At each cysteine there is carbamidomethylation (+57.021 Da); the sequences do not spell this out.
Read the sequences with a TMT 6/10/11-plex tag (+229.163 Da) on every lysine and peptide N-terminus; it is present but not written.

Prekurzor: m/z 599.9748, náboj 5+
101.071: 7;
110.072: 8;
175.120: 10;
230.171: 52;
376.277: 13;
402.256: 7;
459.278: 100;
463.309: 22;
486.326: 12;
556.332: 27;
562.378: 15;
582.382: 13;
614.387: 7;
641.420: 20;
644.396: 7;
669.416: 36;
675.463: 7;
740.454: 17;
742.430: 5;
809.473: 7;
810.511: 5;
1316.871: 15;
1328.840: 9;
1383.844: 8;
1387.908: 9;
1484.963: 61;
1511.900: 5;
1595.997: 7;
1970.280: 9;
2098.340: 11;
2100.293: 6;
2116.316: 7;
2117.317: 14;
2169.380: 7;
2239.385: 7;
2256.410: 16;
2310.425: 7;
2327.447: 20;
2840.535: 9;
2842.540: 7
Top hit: TAGPIASAQKQPAGKVQIVSK
Conf.: almost certain
Monoisotopic mass: 2994.8365 Da; Explained intensity: 86%; Bond coverage: 16 of 20; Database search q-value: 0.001; Organism: Homo sapiens; Precursor neutral mass: 2994.838 Da
Fragment assignments: 101.071 = immonium Q, 230.171 = cleaved tag, 376.277 = y1, 402.256 = b2, 459.278 = b3, 463.309 = y2, 486.326 = internal QK, 556.332 = b4, 562.378 = y3, 614.387 = internal QKQ, 641.420 = a5, 644.396 = internal SAQK, 669.416 = b5, 675.463 = y4, 740.454 = b6, 809.473 = b7-18, 810.511 = internal PAGKVQ, 1316.871 = y8, 1383.844 = b10, 1387.908 = y9, 1484.963 = y10, 1511.900 = b11, 1595.997 = y11-17, 1970.280 = y12, 2098.340 = y13, 2169.380 = y14, 2239.385 = y15-17, 2256.410 = y15, 2310.425 = y16-17, 2327.447 = y16

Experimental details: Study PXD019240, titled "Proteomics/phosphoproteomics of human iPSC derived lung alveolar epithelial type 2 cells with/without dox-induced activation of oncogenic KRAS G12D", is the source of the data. This sample is of Homo sapiens origin. Enzyme: trypsin. Run on Q Exactive HF-X. Fragment m/z values are singly charged equivalents where a charge could be assigned, and as recorded otherwise.